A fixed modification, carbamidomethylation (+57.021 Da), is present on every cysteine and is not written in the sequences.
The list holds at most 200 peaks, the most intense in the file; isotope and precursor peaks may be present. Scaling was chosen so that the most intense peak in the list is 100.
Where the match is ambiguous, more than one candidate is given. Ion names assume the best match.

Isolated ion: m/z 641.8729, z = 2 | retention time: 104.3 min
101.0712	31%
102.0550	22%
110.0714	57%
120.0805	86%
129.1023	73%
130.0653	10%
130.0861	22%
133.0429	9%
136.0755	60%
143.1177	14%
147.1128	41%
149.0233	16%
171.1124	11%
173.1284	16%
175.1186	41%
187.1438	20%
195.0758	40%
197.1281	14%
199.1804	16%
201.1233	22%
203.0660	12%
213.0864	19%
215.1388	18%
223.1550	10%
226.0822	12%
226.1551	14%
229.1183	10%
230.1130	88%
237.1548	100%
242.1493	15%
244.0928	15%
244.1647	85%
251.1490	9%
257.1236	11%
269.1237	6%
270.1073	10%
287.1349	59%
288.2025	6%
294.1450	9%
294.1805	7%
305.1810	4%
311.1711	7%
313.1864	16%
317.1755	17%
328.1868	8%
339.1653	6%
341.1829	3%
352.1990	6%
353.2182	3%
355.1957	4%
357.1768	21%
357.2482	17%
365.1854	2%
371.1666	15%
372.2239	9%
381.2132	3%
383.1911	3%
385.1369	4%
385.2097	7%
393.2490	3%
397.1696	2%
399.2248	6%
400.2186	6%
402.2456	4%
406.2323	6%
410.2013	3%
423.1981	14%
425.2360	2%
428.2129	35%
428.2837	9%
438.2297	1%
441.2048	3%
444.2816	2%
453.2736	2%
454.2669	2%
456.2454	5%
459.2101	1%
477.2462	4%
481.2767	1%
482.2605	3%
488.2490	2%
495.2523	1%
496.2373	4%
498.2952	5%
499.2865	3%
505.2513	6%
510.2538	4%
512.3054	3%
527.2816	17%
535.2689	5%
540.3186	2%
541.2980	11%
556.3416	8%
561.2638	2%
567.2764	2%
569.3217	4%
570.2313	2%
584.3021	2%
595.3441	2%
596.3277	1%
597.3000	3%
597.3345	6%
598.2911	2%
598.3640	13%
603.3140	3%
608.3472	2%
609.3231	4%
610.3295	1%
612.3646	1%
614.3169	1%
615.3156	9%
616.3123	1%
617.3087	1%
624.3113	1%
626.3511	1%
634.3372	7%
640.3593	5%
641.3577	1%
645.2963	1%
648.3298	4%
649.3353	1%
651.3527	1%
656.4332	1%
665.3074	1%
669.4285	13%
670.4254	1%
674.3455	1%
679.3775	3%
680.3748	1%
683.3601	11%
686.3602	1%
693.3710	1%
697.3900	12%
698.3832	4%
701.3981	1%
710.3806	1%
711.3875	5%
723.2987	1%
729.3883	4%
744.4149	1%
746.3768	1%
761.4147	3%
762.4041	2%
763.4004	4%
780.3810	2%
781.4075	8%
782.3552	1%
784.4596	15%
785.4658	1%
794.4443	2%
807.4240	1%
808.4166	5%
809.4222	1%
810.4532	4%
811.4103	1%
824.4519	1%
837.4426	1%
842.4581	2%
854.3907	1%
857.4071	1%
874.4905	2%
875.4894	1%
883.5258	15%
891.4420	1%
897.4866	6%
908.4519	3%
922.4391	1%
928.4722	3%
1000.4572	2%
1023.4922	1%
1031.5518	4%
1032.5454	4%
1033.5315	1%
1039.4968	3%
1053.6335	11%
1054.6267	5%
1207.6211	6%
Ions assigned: 147.1128 y1 +K, 244.1647 y2 +P, 357.2482 y3 +L, 428.2837 y4 +A, 556.3416 y5 +Q, 669.4285 y6 +L, 784.4596 y7 +D, 883.5258 y8 +V, 1053.6335 y10 +GL, 230.1130 b2 +TQ, 287.1349 b3 +G, 400.2186 b4 +L, 499.2865 b5 +V, 614.3169 b6 +D, 129.1023 y1-H2O, 130.0861 y1-NH3, 226.1551 y2-H2O, 213.0864 b2-NH3, 269.1237 b3-H2O, 270.1073 b3-NH3, 383.1911 b4-NH3, 481.2767 b5-H2O, 482.2605 b5-NH3, 710.3806 b7-NH3, 837.4426 b8-H2O, 372.2239 a4, 313.1864 int(LQA), 328.1868 int(LVD), 385.2097 int(GLVD), 428.2129 int(DLQA), 456.2454 int(VDLQ), 101.0712 immonium Q, 785.4658 y7 isotope
Top hit: TQGLVDLQALPK (confidence 99%)
Elemental formula: C57H99N15O18 | Theoretical neutral mass: 1281.7293 Da | Error: +1.6 ppm | Matched intensity: 37% | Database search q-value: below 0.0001 | Organism: Schistosoma mansoni | Neutral mass: 1281.731 Da
Probable co-eluting peptide: ENLFFVETSAK [z=2] - 244.0928 b2, 305.1810 y3, 357.1768 b3, 406.2323 y4, 535.2689 y5, 634.3372 y6, 781.4075 y7, 928.4722 y8

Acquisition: organism=Schistosoma mansoni. Enzyme used for proteolysis: trypsin.